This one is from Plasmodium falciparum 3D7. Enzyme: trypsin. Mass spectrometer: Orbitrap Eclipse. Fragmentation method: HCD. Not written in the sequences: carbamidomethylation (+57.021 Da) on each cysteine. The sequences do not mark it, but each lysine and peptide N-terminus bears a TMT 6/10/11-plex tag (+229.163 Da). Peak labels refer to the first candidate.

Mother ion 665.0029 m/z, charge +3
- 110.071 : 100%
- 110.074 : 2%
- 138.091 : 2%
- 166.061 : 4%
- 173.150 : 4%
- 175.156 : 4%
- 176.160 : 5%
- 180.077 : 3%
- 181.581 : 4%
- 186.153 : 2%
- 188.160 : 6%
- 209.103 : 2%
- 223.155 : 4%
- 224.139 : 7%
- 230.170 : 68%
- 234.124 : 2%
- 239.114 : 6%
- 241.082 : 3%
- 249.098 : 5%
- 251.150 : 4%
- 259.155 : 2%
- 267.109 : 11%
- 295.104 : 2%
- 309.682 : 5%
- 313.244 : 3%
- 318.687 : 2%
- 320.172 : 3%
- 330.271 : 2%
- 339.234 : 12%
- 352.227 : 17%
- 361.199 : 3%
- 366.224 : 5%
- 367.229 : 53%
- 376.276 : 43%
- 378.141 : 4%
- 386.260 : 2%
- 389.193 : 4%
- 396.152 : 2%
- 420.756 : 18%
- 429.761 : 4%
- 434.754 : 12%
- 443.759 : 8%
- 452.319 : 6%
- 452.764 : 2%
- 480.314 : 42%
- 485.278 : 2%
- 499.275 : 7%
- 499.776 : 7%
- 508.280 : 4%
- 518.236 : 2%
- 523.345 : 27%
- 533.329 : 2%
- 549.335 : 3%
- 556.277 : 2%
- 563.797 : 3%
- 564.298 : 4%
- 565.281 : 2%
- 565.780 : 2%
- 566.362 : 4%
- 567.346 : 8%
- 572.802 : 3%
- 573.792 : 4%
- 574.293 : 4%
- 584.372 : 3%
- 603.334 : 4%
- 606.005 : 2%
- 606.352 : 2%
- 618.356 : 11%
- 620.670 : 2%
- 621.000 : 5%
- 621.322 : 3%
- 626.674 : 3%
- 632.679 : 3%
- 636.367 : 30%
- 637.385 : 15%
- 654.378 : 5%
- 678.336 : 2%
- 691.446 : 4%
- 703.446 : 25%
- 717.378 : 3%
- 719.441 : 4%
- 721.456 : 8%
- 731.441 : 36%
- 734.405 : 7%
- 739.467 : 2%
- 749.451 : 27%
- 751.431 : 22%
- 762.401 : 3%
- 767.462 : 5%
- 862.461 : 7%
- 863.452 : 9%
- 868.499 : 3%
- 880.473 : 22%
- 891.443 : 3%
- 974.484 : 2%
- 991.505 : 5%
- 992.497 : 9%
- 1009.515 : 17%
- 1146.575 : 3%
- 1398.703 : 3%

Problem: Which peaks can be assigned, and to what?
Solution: 110.071: H immonium, 230.170: intact tag, 367.229: b1, 376.276: y1, 480.314: b2, 636.367: b4-H3PO4, 749.451: b5-H3PO4, 523.345: y2, 751.431: y4, 880.473: y5, 1009.515: y6, 637.385: y3, 339.234: a1, 267.109: HE internal, 863.452: y5-NH3, 992.497: y6-NH3, 567.346: b3, 443.759: b6-H3PO4²⁺, 734.405: y4-NH3, 862.461: y5-H2O, 452.319: a2, 239.114: HE-CO internal, 249.098: HE-H2O internal, 991.505: y6-H2O, 251.150: IH internal, 223.155: IH-CO internal, 574.293: y7²⁺ iso1, 378.141: HEE-H2O internal, 573.792: y7²⁺, 508.280: b7-H3PO4²⁺, 1146.575: y7, 549.335: b3-H2O, 621.322: y8-H2O²⁺, 572.802: b8-H3PO4²⁺, 565.780: y7-NH3²⁺ iso1, 396.152: HEE internal, 565.281: y7-NH3²⁺, 318.687: b4-H3PO4²⁺

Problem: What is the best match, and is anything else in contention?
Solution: HISS(+79.97)IHEENNFK
Chance of being right: 98%